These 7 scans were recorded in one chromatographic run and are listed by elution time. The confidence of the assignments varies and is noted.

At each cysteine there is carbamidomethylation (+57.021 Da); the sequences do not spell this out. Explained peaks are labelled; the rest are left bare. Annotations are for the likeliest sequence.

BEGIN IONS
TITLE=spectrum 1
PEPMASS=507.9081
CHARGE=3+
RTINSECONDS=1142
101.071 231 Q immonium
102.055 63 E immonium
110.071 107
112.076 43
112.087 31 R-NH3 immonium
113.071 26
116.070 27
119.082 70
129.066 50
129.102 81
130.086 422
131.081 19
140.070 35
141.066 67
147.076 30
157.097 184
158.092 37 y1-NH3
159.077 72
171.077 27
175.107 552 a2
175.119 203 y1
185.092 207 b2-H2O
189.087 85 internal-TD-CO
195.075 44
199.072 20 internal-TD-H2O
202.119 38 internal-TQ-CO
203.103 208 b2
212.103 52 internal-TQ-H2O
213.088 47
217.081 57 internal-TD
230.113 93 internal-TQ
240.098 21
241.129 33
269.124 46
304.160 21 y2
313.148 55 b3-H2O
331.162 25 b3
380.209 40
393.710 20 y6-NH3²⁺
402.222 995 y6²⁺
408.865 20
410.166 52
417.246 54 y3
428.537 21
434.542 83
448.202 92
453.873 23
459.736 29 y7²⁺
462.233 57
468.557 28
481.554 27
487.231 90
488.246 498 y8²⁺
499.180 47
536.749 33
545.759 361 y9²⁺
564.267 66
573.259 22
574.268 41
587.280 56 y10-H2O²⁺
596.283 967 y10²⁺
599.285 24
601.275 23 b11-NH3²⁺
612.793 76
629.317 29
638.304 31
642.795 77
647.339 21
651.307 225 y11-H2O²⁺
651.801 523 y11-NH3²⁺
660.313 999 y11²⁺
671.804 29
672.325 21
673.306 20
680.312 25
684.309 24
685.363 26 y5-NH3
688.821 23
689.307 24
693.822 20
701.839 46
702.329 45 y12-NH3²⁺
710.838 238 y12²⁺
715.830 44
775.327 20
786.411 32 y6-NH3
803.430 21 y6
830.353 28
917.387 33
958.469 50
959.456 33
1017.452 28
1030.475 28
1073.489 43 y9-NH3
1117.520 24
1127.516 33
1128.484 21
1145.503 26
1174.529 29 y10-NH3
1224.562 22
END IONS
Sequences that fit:
* TTQTDGDTRELER, 99%
Mods: none; Species: Homo sapiens; Cleavage: one end was not made by the enzyme

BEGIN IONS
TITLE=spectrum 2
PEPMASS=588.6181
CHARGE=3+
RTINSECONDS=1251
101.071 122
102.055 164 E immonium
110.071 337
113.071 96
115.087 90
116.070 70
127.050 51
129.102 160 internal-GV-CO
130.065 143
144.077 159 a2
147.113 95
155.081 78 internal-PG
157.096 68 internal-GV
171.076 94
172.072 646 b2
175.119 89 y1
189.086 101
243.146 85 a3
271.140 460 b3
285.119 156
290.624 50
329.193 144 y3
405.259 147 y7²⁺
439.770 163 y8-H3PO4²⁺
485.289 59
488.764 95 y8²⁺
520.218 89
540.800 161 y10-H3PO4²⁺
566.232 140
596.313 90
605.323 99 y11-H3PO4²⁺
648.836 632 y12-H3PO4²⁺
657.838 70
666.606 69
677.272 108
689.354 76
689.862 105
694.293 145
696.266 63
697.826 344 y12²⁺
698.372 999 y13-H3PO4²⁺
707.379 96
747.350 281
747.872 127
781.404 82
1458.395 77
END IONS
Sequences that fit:
* NGVVSESDS(ph)PVKRPGR, 99%
Mods: phosphorylation on S9; Species: Homo sapiens; Cleavage: one end was not made by the enzyme

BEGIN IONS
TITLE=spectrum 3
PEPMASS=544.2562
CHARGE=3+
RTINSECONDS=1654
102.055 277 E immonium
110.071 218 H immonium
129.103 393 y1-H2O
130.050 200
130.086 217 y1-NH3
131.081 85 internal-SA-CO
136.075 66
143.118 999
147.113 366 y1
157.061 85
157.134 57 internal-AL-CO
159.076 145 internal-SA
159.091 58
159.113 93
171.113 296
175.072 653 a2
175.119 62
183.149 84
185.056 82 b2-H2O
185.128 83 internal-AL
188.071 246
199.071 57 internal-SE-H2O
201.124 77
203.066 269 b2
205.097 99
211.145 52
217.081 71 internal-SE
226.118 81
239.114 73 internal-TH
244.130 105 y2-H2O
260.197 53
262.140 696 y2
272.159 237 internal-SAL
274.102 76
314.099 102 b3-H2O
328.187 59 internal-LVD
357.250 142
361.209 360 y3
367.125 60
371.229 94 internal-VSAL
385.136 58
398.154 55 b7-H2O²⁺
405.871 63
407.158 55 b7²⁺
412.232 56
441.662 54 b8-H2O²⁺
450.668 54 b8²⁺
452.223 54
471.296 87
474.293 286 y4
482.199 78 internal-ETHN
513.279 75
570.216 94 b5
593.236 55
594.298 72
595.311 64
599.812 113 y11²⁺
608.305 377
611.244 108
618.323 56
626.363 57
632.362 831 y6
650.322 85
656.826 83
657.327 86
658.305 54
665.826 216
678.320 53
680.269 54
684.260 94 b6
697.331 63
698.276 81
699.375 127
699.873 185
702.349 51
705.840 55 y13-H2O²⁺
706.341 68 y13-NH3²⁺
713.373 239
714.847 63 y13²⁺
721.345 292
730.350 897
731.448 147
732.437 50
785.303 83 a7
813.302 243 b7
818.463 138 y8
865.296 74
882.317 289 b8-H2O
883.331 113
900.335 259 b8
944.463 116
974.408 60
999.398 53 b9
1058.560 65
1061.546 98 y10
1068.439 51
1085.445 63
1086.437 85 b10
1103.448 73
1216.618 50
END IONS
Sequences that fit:
* DSETHNESVSALVDK, 99%
Mods: none; Species: Homo sapiens; Cleavage: one end was not made by the enzyme

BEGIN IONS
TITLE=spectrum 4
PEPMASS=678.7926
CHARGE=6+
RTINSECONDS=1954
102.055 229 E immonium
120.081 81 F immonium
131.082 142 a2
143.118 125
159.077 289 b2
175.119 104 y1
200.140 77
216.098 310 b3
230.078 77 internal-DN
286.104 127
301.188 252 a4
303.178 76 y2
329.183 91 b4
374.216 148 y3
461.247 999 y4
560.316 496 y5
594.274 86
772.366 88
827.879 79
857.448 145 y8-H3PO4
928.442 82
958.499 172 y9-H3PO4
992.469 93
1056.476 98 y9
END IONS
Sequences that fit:
* TGGIGDSRPPSFHPHAGGGS(ph)QENLDNDTETDS(ph)LVSAQR as its M+1 isotope, 30%
* TGGIGDS(ph)RPPSFHPHAGGGSQENLDNDTETDS(ph)LVSAQR as its M+1 isotope, 20%
* TGGIGDSRPPS(ph)FHPHAGGGSQENLDNDTETDS(ph)LVSAQR as its M+1 isotope, 20%
* TGGIGDSRPPSFHPHAGGGSQENLDNDT(ph)ETDS(ph)LVSAQR as its M+1 isotope, 10%

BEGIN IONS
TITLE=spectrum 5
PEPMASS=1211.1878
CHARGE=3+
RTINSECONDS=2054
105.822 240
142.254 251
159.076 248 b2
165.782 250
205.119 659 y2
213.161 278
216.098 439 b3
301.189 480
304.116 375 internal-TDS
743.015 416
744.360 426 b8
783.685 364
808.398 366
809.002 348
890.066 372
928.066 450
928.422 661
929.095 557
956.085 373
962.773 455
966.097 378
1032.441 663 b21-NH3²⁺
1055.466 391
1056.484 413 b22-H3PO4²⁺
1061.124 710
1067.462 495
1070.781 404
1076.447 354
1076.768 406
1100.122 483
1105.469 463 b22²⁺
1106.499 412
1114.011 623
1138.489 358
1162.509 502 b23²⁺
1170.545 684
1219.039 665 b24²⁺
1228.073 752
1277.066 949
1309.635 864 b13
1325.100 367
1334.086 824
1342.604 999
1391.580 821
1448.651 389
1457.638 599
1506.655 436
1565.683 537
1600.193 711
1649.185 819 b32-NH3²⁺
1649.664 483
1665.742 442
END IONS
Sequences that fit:
* TGGIGDSRPPSFHPHAGGGS(ph)QENLDNDTETDSLVS, 55%

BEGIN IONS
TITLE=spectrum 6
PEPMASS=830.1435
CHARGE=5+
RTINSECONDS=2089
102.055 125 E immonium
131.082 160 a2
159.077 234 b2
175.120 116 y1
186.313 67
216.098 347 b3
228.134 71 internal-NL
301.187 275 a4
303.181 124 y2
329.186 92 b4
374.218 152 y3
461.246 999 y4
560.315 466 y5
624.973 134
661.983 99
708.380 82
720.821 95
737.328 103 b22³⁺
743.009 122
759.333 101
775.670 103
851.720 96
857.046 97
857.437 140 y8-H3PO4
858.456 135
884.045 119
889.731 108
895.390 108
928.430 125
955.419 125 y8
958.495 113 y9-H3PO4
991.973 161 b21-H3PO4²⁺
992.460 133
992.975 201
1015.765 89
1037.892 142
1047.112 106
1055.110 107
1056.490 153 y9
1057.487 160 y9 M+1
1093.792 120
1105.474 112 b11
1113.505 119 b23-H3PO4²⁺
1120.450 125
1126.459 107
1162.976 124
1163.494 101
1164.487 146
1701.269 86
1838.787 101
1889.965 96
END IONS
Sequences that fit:
* TGGIGDS(ph)RPPSFHPHAGGGSQENLDNDT(ph)ETDS(ph)LVSAQR, 25%
* TGGIGDSRPPSFHPHAGGGS(ph)QENLDNDT(ph)ETDS(ph)LVSAQR, 15%
* TGGIGDSRPPS(ph)FHPHAGGGSQENLDNDT(ph)ETDS(ph)LVSAQR, 15%
* TGGIGDS(ph)RPPSFHPHAGGGSQENLDNDTET(ph)DS(ph)LVSAQR, 5%

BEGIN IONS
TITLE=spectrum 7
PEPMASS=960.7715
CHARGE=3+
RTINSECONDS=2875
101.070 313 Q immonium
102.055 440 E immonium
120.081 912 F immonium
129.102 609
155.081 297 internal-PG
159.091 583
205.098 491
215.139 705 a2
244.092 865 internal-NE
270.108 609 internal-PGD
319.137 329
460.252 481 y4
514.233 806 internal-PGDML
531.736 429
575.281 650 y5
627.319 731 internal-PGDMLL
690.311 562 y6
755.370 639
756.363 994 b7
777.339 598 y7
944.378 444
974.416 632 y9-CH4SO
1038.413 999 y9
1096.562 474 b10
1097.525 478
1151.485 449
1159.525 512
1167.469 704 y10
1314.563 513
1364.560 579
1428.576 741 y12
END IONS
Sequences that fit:
* IEPGDMLLQVNEINFENM(ox)SN(deam)DDAVR, 90%
Mods: oxidation on M18 and deamidation on N20; Species: Homo sapiens

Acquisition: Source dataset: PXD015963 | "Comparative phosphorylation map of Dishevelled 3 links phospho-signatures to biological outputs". The sample analysed here came from Homo sapiens. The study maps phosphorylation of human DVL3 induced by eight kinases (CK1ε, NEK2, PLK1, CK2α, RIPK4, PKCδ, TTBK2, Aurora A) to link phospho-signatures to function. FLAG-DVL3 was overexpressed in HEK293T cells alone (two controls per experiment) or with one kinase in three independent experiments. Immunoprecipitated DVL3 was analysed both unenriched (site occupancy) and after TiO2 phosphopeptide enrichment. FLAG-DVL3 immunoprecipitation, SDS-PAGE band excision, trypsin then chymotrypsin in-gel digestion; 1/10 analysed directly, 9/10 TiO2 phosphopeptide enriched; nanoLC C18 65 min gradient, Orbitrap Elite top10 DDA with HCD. Recorded for this sample: strain: HEK293T; material: cells, anti-FLAG immunoprecipitate (DVL3 gel band); genotype: FLAG-DVL3 overexpression; treatment: PLK1 co-expression; extract: TiO2 phosphopeptide enrichment. Digestion protease: trypsin. Fragment spectra were generated by HCD and measured on LTQ Orbitrap Elite.